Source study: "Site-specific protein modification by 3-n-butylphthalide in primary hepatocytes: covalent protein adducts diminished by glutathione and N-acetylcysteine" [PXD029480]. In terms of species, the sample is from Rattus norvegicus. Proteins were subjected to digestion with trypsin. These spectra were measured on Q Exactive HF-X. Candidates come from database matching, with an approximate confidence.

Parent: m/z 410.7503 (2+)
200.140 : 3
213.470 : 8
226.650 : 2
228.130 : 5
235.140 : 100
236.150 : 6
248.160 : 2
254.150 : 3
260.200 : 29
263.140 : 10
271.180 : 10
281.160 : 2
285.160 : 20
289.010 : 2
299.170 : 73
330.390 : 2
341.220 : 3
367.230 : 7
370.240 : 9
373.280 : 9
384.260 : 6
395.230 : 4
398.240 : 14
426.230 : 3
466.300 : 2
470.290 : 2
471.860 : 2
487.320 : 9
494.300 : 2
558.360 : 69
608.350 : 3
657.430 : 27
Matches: {"YVANLIK": "almost certain, 99%"}
Elemental formula: C39H65N9O10 | Matched intensity: 77% | Backbone bonds with an ion: 5 of 6 | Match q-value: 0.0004 | Measured neutral mass: 819.486 Da | Order not shown by the fragments: I6-K7
What each peak is:
* 235.140 = a2
* 260.200 = y2
* 263.140 = b2
* 299.170 = ANL internal
* 341.220 = NLI internal
* 373.280 = y3
* 398.240 = VANL internal
* 470.290 = y4-NH3
* 487.320 = y4
* 558.360 = y5
* 657.430 = y6